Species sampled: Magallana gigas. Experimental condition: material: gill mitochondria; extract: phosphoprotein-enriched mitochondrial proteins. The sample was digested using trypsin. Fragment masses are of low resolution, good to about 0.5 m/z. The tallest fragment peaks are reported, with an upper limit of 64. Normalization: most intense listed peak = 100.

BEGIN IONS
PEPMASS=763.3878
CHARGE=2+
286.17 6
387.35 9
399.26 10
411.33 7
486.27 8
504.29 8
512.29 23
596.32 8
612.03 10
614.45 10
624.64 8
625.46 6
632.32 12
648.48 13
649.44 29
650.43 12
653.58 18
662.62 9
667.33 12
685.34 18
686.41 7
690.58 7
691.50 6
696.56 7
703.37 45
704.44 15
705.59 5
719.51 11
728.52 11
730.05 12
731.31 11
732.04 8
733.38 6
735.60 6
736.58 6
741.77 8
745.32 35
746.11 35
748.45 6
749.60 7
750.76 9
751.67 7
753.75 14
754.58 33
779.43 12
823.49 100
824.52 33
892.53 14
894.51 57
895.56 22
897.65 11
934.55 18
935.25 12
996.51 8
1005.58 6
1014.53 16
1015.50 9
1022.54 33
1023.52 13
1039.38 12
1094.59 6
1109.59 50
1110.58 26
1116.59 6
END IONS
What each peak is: b3-18 286.17; b4-18 399.26; y3 411.33; b5-18 486.27; b5 504.29; y4 512.29; y11^2+ 612.03; b6 632.32; y12^2+ 662.62; b7-18 685.34; b7 703.37; b7 iso1 704.44; prec-18^2+ 754.58; y7 823.49; y7 iso1 824.52; y8 894.51; y8 iso1 895.56; b10-18 996.51; y9-17 1005.58; b10 1014.53; b10 iso1 1015.50; y9 1022.54; y9 iso1 1023.52; y10 1109.59; y10 iso1 1110.58
First choice: DSTLSQAPTITTYK
How sure: 99%
Modifications: none; Calculated mass: 1524.7672 Da; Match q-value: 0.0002; Precursor neutral mass: 1524.761 Da